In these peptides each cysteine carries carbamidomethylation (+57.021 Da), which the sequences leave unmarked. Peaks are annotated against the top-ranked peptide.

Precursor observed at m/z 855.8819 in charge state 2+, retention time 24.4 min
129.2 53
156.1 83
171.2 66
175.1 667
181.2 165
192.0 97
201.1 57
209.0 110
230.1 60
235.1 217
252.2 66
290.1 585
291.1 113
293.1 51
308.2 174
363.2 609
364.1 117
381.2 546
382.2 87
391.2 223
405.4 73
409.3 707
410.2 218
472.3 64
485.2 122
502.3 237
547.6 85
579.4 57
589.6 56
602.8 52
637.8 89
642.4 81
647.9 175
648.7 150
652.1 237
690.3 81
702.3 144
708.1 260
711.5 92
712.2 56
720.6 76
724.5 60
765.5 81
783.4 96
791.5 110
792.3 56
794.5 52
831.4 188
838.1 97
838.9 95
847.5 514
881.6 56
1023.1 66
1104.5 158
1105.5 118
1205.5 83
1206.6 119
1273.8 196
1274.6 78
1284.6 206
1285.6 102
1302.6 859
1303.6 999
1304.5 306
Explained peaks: y1+ +R at 175.1, y2+ +D at 290.1, y3+ +D at 405.4, y4+ +P at 502.3, y6+ +SL at 702.3, y7+ +E at 831.4, y10+ +TGD at 1104.5, y11+ +T at 1205.5, y12+ +P at 1302.6, y12++ at 652.1, y13++ +H at 720.6, y15++ +AA at 791.5, b2+ +EA at 201.1, b4+ +AH at 409.3, b8+ at 765.5, y4-NH3+ at 485.2, y12-H2O+ at 1284.6, b4-H2O+ at 391.2, b7-H2O+ at 690.3, a4+ at 381.2, a6+ at 579.4, b14++ or y13-H2O++ at 711.5, b4+ isotope at 410.2, y10+ isotope at 1105.5
Proposed peptide: EAAHPTTGDESLPDDR, probability 99%
Theoretical neutral mass: 1709.7493 Da; Intensity explained: 50%; Bonds covered: 13 of 15; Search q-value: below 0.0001; Protein: Luciferase-like domain-containing protein (MSMEG_5520, A0R3L9); Residues: 44-59; Species: Mycolicibacterium smegmatis; Measured neutral mass: 1709.749 Da; Order taken from the database: T7-G8, S11-L12

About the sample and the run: The sample is from Mycolicibacterium smegmatis. Enzymatic digestion was performed using trypsin. Acquisition was done on Orbitrap Fusion. MS2 resolution: low (0.5 m/z tolerance).